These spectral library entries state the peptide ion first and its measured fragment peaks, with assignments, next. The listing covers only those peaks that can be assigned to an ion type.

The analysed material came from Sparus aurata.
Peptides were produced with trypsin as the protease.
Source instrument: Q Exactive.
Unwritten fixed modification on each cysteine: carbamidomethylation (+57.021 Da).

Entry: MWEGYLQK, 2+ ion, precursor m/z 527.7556
84.045 7 E-H2O immonium
84.081 9 K-NH3 immonium
86.097 43 L/I immonium
101.071 8 Q immonium
104.053 100 M immonium
129.102 10 y1-H2O
130.086 10 y1-NH3
136.076 19 Y immonium
147.112 11 y1
159.091 32 W immonium
221.091 12 GY internal
242.149 11 LQ internal
257.160 11 y2-H2O
258.144 30 y2-NH3
275.170 16 y2
290.132 85 a2
316.128 7 WE internal
318.126 19 b2
350.134 28 EGY internal
388.254 16 y3
608.338 24 y5
737.380 35 y6
Match confidence: secure

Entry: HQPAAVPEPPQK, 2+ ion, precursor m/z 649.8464
101.071 4 Q immonium
110.072 67 H immonium
129.102 8 y1-H2O
130.086 5 y1-NH3
147.112 4 y1
169.097 3 PA internal
226.118 4 QP internal
227.102 4 PE internal
240.134 7 PAA internal
248.114 14 b2-H2O
249.098 58 b2-NH3
258.145 4 y2-NH3
266.124 85 b2
323.171 7 PPQ internal
339.202 7 PAAV internal
372.224 12 y3
436.256 3 PAAVP internal
451.266 7 y4-H2O
469.276 100 y4
565.298 6 PAAVPE internal
572.309 9 y11-H2O++
604.321 9 b6
695.371 48 y6
794.439 5 y7
830.412 5 b8
865.474 3 y8
936.511 3 y9
1033.566 59 y10
Match confidence: secure